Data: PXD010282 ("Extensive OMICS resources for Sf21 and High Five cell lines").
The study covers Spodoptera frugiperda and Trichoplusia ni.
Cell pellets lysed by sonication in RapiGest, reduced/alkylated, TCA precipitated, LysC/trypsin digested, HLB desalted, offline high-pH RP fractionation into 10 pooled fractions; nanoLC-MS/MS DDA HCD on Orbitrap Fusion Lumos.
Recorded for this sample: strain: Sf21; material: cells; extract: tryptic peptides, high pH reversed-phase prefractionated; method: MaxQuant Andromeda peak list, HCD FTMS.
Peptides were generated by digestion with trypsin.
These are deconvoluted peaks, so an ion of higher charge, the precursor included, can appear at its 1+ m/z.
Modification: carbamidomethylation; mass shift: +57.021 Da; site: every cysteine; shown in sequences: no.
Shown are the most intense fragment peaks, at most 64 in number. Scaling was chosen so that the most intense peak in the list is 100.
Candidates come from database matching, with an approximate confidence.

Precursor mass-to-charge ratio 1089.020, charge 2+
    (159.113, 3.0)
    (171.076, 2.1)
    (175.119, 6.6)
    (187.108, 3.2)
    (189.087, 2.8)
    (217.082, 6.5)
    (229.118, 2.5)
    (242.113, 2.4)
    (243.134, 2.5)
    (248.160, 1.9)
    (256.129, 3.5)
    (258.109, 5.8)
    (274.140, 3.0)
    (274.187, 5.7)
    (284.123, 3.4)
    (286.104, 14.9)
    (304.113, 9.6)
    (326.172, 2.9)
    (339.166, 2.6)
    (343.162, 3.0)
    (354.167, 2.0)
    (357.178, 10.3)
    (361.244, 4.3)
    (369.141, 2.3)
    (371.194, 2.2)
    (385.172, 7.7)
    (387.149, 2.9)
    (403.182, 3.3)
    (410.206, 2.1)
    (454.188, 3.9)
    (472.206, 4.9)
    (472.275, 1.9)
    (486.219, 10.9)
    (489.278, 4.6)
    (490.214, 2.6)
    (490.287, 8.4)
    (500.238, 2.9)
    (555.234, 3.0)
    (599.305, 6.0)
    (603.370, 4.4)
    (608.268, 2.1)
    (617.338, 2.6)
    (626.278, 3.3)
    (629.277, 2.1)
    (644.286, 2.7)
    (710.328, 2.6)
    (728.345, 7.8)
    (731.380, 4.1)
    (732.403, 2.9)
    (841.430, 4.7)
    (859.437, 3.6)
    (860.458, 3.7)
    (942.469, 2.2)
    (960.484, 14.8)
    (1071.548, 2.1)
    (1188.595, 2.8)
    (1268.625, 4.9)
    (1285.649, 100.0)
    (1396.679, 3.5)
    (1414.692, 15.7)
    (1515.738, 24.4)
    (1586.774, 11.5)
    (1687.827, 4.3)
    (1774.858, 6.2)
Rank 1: TDSVSTATEPVETQNQSQVR
Match probability: 99%
Lower-ranked matches: nothing close
Formula: C87H145N27O38
Bonds covered: 16 of 19
From protein: Testis-expressed protein 2 isoform X1 (LOC118264196, A0A9R0E8R1)
Protein's organism: Spodoptera frugiperda
Precursor neutral mass: 2176.025 Da
Identified fragments: 1285.649 (y11) | 1515.738 (y13) | 1414.692 (y12) | 286.104 (b3-18) | 960.484 (y8) | 1586.774 (y14) | 304.113 (b3) | 385.172 (b4-18) | 175.119 (y1) | 217.082 (b2) | 1774.858 (y16) | 274.187 (y2) | 472.206 (b5-18) | 1268.625 (y11-17) | 841.430 (y7-18) | 489.278 (y4) | 1687.827 (y15) | 731.380 (y6) | 859.437 (y7) | 256.129 (SVS-18 internal) | 1396.679 (y12-18) | 403.182 (b4) | 187.108 (SV internal) | 274.140 (SVS internal) | 159.113 (SV-28 internal) | 326.172 (EPV internal) | 189.087 (a2) | 1188.595 (y10) | 644.286 (b7-18) | 617.338 (y5) | 490.214 (b5) | 229.118 (VE internal) | 942.469 (y8-18)